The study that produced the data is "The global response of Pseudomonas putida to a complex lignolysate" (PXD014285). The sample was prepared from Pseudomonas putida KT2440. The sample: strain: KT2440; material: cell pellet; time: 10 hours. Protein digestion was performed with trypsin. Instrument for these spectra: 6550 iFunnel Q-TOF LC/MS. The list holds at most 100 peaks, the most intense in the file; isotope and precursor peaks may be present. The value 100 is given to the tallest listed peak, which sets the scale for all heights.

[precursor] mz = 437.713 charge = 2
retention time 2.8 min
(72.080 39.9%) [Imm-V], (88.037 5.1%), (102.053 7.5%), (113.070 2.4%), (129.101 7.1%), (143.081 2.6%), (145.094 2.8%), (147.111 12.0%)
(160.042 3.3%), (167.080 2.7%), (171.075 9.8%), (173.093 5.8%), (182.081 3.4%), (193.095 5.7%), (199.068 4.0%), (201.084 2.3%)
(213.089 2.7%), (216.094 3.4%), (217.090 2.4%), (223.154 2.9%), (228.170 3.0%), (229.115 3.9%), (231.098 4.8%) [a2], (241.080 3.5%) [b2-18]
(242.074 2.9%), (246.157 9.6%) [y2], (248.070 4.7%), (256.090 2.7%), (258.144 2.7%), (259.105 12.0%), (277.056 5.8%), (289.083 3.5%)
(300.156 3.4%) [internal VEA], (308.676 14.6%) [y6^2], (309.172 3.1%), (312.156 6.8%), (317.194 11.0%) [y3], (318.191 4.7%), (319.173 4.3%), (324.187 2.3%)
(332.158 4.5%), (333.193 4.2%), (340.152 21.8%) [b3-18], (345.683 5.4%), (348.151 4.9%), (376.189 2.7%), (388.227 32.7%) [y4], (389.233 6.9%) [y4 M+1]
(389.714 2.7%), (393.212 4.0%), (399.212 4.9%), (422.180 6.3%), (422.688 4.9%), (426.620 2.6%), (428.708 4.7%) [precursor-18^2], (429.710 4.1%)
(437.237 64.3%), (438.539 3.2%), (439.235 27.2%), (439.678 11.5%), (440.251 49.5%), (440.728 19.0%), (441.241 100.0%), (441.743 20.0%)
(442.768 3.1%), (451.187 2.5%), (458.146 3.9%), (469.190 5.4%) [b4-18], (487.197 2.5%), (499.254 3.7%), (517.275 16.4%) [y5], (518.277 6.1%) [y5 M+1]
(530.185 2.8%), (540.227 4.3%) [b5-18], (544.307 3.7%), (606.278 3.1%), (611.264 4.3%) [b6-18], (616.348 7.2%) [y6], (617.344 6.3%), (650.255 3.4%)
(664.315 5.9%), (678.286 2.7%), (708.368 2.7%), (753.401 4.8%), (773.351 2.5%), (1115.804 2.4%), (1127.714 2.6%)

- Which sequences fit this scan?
  EEVEAAAR
Chance of being right: 98%

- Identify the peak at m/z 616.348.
  m/z 616.348 = y6; the last 6 residues (VEAAAR), charge 1+.